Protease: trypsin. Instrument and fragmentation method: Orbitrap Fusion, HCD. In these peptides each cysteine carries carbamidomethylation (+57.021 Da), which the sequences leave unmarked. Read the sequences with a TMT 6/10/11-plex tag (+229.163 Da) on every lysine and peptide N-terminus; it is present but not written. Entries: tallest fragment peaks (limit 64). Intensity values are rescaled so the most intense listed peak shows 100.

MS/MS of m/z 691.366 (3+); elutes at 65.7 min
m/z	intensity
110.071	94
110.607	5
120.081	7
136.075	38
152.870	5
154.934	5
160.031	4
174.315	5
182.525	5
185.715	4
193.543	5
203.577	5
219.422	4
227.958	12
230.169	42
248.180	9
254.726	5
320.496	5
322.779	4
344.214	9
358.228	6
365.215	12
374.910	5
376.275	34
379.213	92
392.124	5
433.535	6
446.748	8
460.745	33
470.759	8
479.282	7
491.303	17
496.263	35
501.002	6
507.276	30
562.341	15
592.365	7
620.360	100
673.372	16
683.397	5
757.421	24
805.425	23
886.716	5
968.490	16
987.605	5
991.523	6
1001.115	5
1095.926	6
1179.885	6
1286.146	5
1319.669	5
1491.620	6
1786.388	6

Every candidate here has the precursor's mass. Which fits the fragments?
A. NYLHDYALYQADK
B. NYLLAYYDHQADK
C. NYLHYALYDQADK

C, sequence NYLHYALYDQADK.

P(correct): 99%
Identified fragments: immonium H (110.071), immonium Y (136.075), tag ion (230.169), b1 (344.214), y1 (376.275), b4²⁺ (379.213), b5²⁺ (460.745), a2 (479.282), y2 (491.303), b6²⁺ (496.263), b2 (507.276), y3 (562.341), a3 (592.365), b3 (620.360), y4-NH3 (673.372), b4 (757.421), y5 (805.425), y6 (968.490), b6 (991.523)